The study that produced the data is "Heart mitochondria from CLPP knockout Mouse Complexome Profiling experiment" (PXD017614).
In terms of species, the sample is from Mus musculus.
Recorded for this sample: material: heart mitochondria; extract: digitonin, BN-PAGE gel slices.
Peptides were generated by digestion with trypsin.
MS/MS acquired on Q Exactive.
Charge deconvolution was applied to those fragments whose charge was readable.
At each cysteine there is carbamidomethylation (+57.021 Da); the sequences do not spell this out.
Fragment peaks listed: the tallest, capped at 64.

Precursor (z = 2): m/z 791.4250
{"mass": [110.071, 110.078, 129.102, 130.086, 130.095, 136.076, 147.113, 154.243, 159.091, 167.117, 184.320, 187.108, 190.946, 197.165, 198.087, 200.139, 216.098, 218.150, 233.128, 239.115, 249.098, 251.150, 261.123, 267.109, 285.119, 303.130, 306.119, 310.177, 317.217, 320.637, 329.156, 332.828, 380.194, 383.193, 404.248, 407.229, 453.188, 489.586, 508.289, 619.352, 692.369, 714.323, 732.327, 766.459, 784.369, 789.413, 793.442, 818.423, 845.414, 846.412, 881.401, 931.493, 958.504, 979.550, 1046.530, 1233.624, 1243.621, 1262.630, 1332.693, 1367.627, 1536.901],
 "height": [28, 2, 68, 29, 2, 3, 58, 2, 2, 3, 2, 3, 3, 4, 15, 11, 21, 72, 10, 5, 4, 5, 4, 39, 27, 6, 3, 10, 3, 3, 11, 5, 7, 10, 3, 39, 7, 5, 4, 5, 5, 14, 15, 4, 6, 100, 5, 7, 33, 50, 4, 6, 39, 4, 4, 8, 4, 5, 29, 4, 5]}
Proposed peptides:
  KIHEWVPPSTPYK | 0.99
Formula: C76H112N18O19; Bond coverage: 6 of 12; Taxon: Mus musculus; Neutral mass: 1580.835 Da; Order taken from the database: K1-E4, W5-V6, P8-T10
Ion assignments: 789.413: y7; 129.102: y1-H2O; 147.113: y1; 407.229: y3; 130.086: y1-NH3; 110.071: immonium H; 310.177: y2; 383.193: PPST internal; 380.194: IHE internal; 453.188: HEW internal; 692.369: y6; 793.442: b6; 508.289: b4; 136.076: immonium Y; 159.091: immonium W